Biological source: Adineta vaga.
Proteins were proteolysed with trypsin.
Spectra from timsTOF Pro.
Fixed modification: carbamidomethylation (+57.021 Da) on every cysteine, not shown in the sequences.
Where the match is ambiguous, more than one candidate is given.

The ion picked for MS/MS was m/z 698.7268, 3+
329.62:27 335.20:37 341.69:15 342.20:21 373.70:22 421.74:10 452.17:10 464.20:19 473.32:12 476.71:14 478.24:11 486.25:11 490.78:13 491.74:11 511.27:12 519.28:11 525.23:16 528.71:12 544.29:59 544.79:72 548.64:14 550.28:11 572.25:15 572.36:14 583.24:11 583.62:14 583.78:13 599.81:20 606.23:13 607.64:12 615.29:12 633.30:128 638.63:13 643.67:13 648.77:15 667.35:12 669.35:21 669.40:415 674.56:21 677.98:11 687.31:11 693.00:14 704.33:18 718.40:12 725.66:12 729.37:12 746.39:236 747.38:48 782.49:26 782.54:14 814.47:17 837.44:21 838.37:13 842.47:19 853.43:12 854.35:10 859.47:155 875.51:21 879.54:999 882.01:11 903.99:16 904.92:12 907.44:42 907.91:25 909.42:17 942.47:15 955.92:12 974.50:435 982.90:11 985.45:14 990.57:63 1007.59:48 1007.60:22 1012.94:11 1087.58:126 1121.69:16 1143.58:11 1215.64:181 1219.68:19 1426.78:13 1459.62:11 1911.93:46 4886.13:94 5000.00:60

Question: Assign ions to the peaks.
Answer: 572.36 = y5 | 669.40 = y6 | 335.20 = y6++ | 782.49 = y7 | 879.54 = y8 | 1007.60 = y9 | 633.30 = b6 | 746.39 = b7 | 373.70 = b7++ | 859.47 = b8 | 974.50 = b9 | 1087.58 = b10 | 544.29 = b10++ | 1215.64 = b11 | 903.99 = b17++ | 990.57 = y9-NH3 | 615.29 = b6-H2O | 599.81 = b11-NH3++ | 342.20 = internal LLD | 669.35 = internal PTELLD | 544.79 = b10++ 13C

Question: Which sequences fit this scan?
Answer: HPAPTELLDLQPLPVNALR (99%)

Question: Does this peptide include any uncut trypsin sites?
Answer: None were missed.

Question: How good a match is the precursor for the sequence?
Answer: Using the theoretical m/z of 698.7284, one obtains an error of -2.3 ppm.